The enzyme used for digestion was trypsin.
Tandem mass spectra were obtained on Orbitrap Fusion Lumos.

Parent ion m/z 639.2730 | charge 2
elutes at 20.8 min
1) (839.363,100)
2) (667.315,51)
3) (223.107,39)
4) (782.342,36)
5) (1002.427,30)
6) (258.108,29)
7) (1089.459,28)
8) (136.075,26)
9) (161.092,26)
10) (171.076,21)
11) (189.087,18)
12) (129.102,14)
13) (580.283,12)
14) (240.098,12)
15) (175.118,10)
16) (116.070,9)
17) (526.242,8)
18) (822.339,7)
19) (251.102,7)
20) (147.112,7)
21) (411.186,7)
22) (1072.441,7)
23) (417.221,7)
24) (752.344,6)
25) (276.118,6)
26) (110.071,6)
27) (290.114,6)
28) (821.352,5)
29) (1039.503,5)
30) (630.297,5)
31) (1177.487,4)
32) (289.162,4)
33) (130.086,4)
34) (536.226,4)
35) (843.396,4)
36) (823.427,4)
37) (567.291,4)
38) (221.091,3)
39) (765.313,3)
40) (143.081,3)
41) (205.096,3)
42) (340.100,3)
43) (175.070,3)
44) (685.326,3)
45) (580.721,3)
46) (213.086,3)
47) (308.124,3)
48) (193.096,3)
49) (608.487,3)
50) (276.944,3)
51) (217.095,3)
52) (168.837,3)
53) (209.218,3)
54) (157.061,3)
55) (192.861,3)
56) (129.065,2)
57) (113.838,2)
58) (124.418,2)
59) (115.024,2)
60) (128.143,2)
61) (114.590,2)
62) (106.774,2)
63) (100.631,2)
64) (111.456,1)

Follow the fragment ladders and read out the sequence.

Precursor m/z 639.2730 at 2+ works out to 1276.531 Da neutral mass.

y ions in order from the C-terminus, measured from water plus a proton (19.018):
y1 175.118: +156.100 = R
y2 289.162: +114.044 = N
y3 417.221: +128.059 = Q
y4 580.283: +163.062 = Y
y5 667.315: +87.032 = S
y6 782.342: +115.027 = possibly D
y7 839.363: +57.021 = G
y8 1002.427: +163.064 = Y
y9 1089.459: +87.032 = S
From the last y ion to the whole peptide (MH+): 188.08 = maybe G + M, or S + T; order not shown

b ladder from the N-terminus, baseline proton = 1.007:
b2 189.087: +188.080 = maybe G + M, or S + T; order not shown
b3 276.118: +87.031 = S

From these steps alone: [188.080]SYG[115.027]SYQNR.

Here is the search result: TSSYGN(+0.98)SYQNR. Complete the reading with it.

188.080 Da is TS, whose residues add up to 188.080.
115.027 Da is N(+0.98), whose residues add up to 115.027.
Whole peptide: calculated 1276.532 Da, measured 1276.531.

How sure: confident, 99%
What each peak is: 839.363 y7, 667.315 y5, 223.107 internal SY-CO, 782.342 y6, 1002.427 y8, 258.108 b3-H2O, 1089.459 y9, 136.075 imm Y, 161.092 a2, 171.076 b2-H2O, 189.087 b2, 580.283 y4, 175.118 y1, 822.339 y7-NH3, 251.102 internal SY, 1072.441 y9-NH3, 417.221 y3, 276.118 b3, 290.114 internal SYG-H2O, 821.352 y7-H2O, 289.162 y2, 536.226 y9-H2O^2+, 221.091 internal YG, 765.313 y6-NH3, 175.070 internal SS, 308.124 internal SYG, 193.096 internal YG-CO, 157.061 internal SS-H2O